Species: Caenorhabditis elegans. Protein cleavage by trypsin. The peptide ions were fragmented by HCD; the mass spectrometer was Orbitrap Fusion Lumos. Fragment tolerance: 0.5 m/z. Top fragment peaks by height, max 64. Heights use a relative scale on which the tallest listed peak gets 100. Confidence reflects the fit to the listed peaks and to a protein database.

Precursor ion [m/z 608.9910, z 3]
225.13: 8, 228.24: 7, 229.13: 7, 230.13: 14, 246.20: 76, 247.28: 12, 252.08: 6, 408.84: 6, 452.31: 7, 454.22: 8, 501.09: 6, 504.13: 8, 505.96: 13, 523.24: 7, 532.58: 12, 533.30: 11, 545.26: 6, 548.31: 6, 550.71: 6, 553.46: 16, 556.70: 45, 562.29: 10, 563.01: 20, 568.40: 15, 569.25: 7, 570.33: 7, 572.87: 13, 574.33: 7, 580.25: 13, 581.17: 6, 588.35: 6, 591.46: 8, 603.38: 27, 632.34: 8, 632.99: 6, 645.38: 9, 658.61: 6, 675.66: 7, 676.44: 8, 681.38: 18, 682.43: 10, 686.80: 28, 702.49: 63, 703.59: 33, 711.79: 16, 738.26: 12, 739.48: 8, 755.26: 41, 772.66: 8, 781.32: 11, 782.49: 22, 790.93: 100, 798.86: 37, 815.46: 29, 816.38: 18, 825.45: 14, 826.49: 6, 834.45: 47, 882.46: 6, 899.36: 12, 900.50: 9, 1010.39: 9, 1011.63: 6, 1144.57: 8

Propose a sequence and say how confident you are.
SAASHNIGSGKLGGNLDVK
Assignment confidence: 99%

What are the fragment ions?
246.20 y2+; 588.35 y5+; 645.38 y6+; 702.49 y7+; 815.46 y8+; 501.09 y10++; 1144.57 y12+; 572.87 y12++; 686.80 y14++; 755.26 y15++; 798.86 y16++; 556.70 y17+++; 580.25 y18+++; 230.13 b3+; 454.22 b5+; 568.40 b6+; 681.38 b7+; 738.26 b8+; 825.45 b9+; 882.46 b10+; 1010.39 b11+; 505.96 b11++; 562.29 b12++; 676.44 b15++; 228.24 y2-H2O+; 553.46 b12-H2O++; 603.38 precursor-H2O+++; 569.25 b6+ M+1; 682.43 b7+ M+1; 703.59 y7+ M+1; 816.38 y8+ M+1; 826.49 b9+ M+1

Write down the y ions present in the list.
y2, y5, y6, y7, y8, y10, y12, y14, y15, y16, y17 and y18.